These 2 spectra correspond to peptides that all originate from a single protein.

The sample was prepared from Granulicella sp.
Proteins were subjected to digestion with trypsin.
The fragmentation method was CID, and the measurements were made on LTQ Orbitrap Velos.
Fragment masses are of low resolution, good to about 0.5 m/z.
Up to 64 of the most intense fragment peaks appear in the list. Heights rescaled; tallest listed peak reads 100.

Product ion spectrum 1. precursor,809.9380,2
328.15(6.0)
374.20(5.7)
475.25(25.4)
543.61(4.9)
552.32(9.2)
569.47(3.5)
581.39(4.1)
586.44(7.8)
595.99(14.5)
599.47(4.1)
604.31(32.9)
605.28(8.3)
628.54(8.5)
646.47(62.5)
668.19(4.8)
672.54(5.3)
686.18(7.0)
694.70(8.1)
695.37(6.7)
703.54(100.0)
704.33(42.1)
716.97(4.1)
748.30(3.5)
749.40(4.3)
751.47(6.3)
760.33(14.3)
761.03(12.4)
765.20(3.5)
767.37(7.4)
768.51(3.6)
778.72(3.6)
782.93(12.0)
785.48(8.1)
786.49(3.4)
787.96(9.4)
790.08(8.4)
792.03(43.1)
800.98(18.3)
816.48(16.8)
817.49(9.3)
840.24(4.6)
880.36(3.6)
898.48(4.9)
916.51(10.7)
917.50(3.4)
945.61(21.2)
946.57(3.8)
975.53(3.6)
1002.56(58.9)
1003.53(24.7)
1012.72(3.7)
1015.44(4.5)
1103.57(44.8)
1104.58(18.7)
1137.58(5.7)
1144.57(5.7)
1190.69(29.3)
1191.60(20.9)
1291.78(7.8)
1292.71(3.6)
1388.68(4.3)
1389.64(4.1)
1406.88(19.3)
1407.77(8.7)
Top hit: VLDTSTGEIVETAKR [secure]
Assigned peaks: 703.54 is y6, 646.47 is y12^2, 1002.56 is y9, 1103.57 is y10, 604.31 is y5, 1190.69 is y11, 475.25 is y4, 1003.53 is y9+i, 945.61 is y8, 1191.60 is y11+i, 1406.88 is y13, 1104.58 is y10+i, 800.98 is precursor-18^2, 816.48 is y7, 595.99 is y11^2, 760.33 is y14^2, 916.51 is b9, 817.49 is y7+i, 552.32 is y10^2, 1407.77 is y13+i, 605.28 is y5+i, 785.48 is b8-18, 1291.78 is y12, 586.44 is y5-18, 328.15 is b3, 1144.57 is b11, 374.20 is y3, 898.48 is b9-18, 1015.44 is b10, 1388.68 is y13-18, 599.47 is b6-18, 946.57 is y8+i, 1292.71 is y12+i, 917.50 is b9+i, 786.49 is b8-18+i

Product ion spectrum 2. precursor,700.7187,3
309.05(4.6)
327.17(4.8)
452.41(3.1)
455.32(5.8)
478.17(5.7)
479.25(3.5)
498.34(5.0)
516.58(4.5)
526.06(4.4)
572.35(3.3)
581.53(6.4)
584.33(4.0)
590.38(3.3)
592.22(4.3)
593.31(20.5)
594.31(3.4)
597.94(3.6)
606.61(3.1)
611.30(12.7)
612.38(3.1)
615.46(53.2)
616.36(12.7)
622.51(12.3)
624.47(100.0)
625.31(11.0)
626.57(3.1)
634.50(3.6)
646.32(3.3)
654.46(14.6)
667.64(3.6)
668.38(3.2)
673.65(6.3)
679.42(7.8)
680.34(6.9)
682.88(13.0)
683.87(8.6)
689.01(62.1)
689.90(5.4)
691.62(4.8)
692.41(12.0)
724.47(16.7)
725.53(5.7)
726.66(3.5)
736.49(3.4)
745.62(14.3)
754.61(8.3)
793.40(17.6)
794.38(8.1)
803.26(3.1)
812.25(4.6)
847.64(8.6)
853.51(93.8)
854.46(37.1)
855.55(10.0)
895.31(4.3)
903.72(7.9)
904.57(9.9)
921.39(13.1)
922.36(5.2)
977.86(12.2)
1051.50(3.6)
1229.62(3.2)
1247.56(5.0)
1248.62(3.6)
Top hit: RLIDILEPTQQTVDALM[+15.9949]K [secure]
Assigned peaks: 624.47 is y11^2, 853.51 is b7, 689.01 is y12^2, 615.46 is y11-18^2, 854.46 is b7+i, 593.31 is y5, 793.40 is y7, 724.47 is b6, 654.46 is b11^2, 745.62 is y13^2 or b13-18^2, 921.39 is y8, 611.30 is b5, 977.86 is b17^2, 692.41 is y6, 847.64 is b15^2, 754.61 is b13^2, 794.38 is y7+i, 478.17 is y4, 725.53 is b6+i, 922.36 is y8+i, 498.34 is b4, 1247.56 is y11, 1248.62 is y11+i, 590.38 is b10^2, 1229.62 is y11-18, 612.38 is b5+i

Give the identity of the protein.
Small ribosomal subunit protein uS10 (rpsJ, A0A7W7ZB47, Granulicella aggregans).

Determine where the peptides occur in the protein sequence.
VLDTSTGEIVETAKR (17-31), RLIDILEPTQQTVDALMK (72-89).

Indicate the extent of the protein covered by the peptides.
33 of 105 residues; coverage 31%.